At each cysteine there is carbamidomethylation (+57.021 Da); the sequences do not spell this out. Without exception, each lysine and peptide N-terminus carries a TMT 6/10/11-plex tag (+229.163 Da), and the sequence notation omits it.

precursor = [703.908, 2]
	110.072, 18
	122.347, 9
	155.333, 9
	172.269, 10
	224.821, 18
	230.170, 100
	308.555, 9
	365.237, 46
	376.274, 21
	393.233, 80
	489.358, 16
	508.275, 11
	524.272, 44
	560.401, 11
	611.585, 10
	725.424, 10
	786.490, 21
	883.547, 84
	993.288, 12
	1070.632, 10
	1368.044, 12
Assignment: YMPPEAIK
Est. probability: 0.99
Modifications: only the fixed ones
Bond coverage: 6 of 7
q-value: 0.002
Protein: Dual specificity protein kinase TTK (TTK, P33981)
Protein positions: 689-696
Species: Homo sapiens
Cleavage: one end was not made by the enzyme
Order not fixed by the main ion series: P4-E5
Marked peaks: 230.170 is whole tag | 365.237 is a1+ | 376.274 is y1+ | 393.233 is b1+ | 489.358 is y2+ | 508.275 is internal PPEAI | 524.272 is b2+ | 560.401 is y3+ | 786.490 is y5+ | 883.547 is y6+

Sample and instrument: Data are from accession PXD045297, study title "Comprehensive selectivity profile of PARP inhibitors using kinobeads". Sample origin: Homo sapiens. Sample conditions: material: lysate mix of HEK293, K-562, HepG2 cells and placenta; method: kinobeads pull-down, TMT labelled. Proteins were subjected to digestion with trypsin.